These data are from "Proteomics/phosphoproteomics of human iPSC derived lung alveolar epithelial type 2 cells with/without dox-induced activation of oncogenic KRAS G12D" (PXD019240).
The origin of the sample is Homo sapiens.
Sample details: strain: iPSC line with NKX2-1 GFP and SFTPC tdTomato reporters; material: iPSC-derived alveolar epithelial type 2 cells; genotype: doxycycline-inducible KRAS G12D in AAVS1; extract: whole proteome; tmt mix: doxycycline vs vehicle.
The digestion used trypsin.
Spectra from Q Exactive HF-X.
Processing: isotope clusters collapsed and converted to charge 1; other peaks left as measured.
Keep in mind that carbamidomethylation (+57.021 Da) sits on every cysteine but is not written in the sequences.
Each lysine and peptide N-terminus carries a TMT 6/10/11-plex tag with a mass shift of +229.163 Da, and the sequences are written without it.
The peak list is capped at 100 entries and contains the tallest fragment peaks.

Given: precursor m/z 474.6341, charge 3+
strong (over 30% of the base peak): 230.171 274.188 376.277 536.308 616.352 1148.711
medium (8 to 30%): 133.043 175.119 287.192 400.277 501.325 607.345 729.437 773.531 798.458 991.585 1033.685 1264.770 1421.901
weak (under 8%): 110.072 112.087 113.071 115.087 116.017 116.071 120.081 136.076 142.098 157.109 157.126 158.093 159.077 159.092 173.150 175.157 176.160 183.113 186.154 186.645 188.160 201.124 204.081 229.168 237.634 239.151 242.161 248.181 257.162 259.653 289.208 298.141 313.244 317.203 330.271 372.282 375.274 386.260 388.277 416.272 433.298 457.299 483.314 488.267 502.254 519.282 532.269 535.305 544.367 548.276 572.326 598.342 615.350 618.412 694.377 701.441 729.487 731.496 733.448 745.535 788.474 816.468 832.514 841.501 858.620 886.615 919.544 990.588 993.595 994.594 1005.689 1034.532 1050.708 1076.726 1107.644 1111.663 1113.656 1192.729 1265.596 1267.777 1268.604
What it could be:
- SVKIFDVR	0.99
Elemental formula: C60[13C]8H114N14[15N]2O16
Calculated monoisotopic mass: 1420.8808 Da
Bond coverage: 7 of 7
Source protein: Protein SEC13 homolog (SEC13, P55735)
Location: 36-43
Measured neutral mass: 1420.880 Da
Order not shown by the fragments: none
Peak annotations: R-NH3 immonium = 112.087, F immonium = 120.081, y1-H2O = 157.109, y1-NH3 = 158.093, y1 = 175.119, cleaved tag = 230.171, y2-NH3 = 257.162, y2 = 274.188, a1 = 289.208, b1 = 317.203, a2 = 388.277, b2 = 416.272, KIFD internal = 733.448, a3 = 745.535, b3 = 773.531, a4 = 858.620, b4 = 886.615, a5 = 1005.689, b5 = 1033.685, b6 = 1148.711, parent = 1421.901